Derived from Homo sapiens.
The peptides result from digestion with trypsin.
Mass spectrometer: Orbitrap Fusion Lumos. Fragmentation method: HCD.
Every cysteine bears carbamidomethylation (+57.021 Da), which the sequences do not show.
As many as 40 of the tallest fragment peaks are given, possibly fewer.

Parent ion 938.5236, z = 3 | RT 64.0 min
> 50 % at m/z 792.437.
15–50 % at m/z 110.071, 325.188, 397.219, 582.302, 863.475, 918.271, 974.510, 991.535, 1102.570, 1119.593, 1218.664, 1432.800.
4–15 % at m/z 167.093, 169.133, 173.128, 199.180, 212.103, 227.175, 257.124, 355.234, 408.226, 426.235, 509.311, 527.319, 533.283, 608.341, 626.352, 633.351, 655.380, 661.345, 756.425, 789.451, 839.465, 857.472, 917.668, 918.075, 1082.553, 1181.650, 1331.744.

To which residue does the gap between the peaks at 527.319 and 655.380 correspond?
The observed gap, 128.061, agrees with the residue mass of glutamine (Q), 128.059.

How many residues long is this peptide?
26 residues long.

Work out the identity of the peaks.
110.071 [imm H] | 199.180 [a2] | 227.175 [b2] | 257.124 [int QQ] | 325.188 [int PVQ] | 355.234 [b3] | 397.219 [y3] | 426.235 [int TPVQ] | 509.311 [b5-H2O] | 527.319 [b5] | 533.283 [int PLGQH] | 582.302 [y5] | 626.352 [int PVQTVT] | 655.380 [b6] | 661.345 [int PLGQHQ] | 756.425 [b7] | 792.437 [y7] | 839.465 [b8-H2O] | 857.472 [b8] | 863.475 [y8] | 974.510 [y9-NH3] | 991.535 [y9] | 1102.570 [y10-NH3] | 1119.593 [y10] | 1181.650 [b11] | 1218.664 [y11] | 1331.744 [y12] | 1432.800 [y13]

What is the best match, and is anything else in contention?
IIQTAQTTPVQTVTIVQQAPLGQHQL
Match confidence: 99%